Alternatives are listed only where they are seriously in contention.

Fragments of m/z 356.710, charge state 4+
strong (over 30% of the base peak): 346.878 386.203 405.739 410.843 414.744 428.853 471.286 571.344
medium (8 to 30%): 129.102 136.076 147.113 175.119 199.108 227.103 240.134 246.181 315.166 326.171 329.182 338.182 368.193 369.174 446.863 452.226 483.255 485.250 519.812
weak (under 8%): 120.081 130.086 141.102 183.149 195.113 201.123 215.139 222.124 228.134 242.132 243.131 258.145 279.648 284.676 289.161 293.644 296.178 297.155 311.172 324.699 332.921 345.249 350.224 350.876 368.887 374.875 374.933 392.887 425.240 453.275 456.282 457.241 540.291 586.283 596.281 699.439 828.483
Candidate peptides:
1. KEAGPLEKPEVVK (confidence 99%)
Modified residues: none
Calculated monoisotopic mass: 1422.8082 Da
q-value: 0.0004
Protein match: 40S ribosomal protein S15 (MGAL_10B062415, A0A8B6H0Q4)
Species: Mytilus galloprovincialis
Precursor neutral mass: 1422.811 Da
Residues whose order the peaks leave open: K1-E2, P9-E10
Matched peaks: 129.102 is y1-H2O, 130.086 is y1-NH3, 147.113 is y1, 199.108 is PE-CO internal, 227.103 is PE internal, 240.134 is b2-H2O, 242.132 is b5²⁺, 246.181 is y2, 258.145 is b2, 311.172 is b3-H2O, 326.171 is PEV internal, 329.182 is b3, 345.249 is y3, 346.878 is y9³⁺, 350.224 is y6²⁺, 368.193 is b4-H2O, 369.174 is b4-NH3, 386.203 is b4, 405.739 is y7-H2O²⁺, 414.744 is y7²⁺, 425.240 is PEVV internal, 456.282 is y4-H2O, 471.286 is y8²⁺, 483.255 is b5, 519.812 is y9²⁺, 540.291 is b10²⁺, 571.344 is y5, 699.439 is y6, 828.483 is y7

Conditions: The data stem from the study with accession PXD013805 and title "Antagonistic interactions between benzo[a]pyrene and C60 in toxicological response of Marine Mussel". Species sampled: Mytilus galloprovincialis. Experimental condition: material: digestive gland. Proteins were digested with trypsin. Acquisition was done on LTQ Orbitrap Velos.